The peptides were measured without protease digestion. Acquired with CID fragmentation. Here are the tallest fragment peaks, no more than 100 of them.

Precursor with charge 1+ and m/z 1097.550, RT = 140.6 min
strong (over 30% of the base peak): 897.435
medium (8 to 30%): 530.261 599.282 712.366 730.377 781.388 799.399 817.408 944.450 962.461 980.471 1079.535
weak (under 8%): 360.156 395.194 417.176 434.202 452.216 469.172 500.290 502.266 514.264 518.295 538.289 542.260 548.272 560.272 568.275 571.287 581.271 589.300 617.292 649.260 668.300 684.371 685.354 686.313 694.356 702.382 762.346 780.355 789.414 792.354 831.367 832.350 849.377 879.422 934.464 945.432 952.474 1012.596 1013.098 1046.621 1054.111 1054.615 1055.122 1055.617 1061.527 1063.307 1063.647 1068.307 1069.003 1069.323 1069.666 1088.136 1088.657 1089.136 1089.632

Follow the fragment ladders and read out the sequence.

Precursor m/z = 1097.550, charge = 1+, neutral mass = 1096.543 Da.

The y ladder begins at 19.018 (water plus a proton) and is read from the C-terminus:
y(n) 538.289: +519.271 = an open gap
y(n) 685.354: +147.065 = F
y(n) 897.435: +212.081 = a gap that may be D + P (this step gives no order)
The last y ion falls 200.12 short of MH+, which corresponds to a gap that may be L/I + S, or T + V (this step gives no order)

In the b series, reading runs from the N-terminus and begins at a proton (1.007):
b(n) 560.272: +559.265 = an open gap
b(n) 617.292: +57.020 = G
b(n) 730.377: +113.085 = L/I
b(n) 817.408: +87.031 = S
b(n) 980.471: +163.063 = Y
Delta mass, final b ion to full peptide (MH+ minus water): 99.07 = V

The steps fix <gap 200.12><gap 212.081>FGLSYV, where a mass stands for residues that they leave open. Mass does not tell L from I, so L stands for either.

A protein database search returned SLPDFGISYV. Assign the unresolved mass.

200.12 Da is SL, whose residues add up to 200.116.
212.081 Da is PD, whose residues add up to 212.080.
The whole peptide comes to 1096.544 Da, against 1096.543 measured.

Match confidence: secure, 99%
Annotation:
m/z 360.156: PDF internal
m/z 417.176: PDFG internal
m/z 530.261: PDFGI internal
m/z 538.289: y5+
m/z 542.260: b5-H2O+
m/z 560.272: b5+
m/z 589.300: a6+
m/z 599.282: b6-H2O+
m/z 617.292: b6+
m/z 685.354: y6+
m/z 702.382: a7+
m/z 712.366: b7-H2O+
m/z 730.377: b7+
m/z 789.414: a8+
m/z 799.399: b8-H2O+
m/z 817.408: b8+
m/z 879.422: y8-H2O+
m/z 897.435: y8+
m/z 952.474: a9+
m/z 962.461: b9-H2O+
m/z 980.471: b9+
m/z 1079.535: precursor-H2O+